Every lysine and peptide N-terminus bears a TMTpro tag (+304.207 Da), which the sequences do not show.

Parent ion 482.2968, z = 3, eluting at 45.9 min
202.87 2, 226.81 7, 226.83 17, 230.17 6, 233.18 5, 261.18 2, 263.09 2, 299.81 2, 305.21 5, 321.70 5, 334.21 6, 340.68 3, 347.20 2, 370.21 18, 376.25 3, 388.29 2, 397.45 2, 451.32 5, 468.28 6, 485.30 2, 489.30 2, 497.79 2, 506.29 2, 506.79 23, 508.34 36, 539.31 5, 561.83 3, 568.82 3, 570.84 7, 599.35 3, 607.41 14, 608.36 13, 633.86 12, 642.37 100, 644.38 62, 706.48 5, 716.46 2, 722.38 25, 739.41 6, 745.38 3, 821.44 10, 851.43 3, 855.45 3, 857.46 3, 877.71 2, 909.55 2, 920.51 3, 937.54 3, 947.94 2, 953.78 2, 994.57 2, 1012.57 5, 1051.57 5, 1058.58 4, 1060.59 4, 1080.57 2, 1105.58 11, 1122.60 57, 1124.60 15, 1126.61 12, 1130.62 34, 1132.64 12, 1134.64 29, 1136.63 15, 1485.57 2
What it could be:
  YRDVVGK (secure)
Modified residues: only the fixed ones
Elemental formula: C53[13C]14H111N13[15N]4O17
Monoisotopic mass: 1443.8695 Da
Error: -0.6 ppm
Share of listed intensity explained: 21%
Cleavages seen: 5 of 6
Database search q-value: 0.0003
Protein: OmpH protein (ompH, Q6MMX8)
Residues: 96-102
Taxon: Bdellovibrio bacteriovorus
Measured neutral mass: 1443.869 Da
Order not shown by the fragments: R2-D3
Labelled peaks:
y2 508.34
b3-NH3 722.38
b3^2 370.21
y3 607.41
b4-NH3 821.44
b1 468.28
b3 739.41
y1 451.32
tag ion 305.21
y4 706.48
b5 937.54
b5-NH3 920.51
a5 909.55
b6^2 497.79
y6^2 489.30
b6 994.57

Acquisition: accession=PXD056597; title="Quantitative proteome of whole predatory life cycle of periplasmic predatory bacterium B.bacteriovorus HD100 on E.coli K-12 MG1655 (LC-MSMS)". The sample was taken from Bdellovibrio bacteriovorus HD100. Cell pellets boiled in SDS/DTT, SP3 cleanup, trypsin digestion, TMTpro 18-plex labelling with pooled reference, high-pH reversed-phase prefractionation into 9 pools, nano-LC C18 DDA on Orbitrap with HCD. Sample conditions: strain: HD100 and K-12 MG1655; material: cell pellet; genotype: wild type; medium: Ca/HEPES buffer. Digestion enzyme: trypsin. The experiment used Orbitrap Fusion Lumos as its mass spectrometer.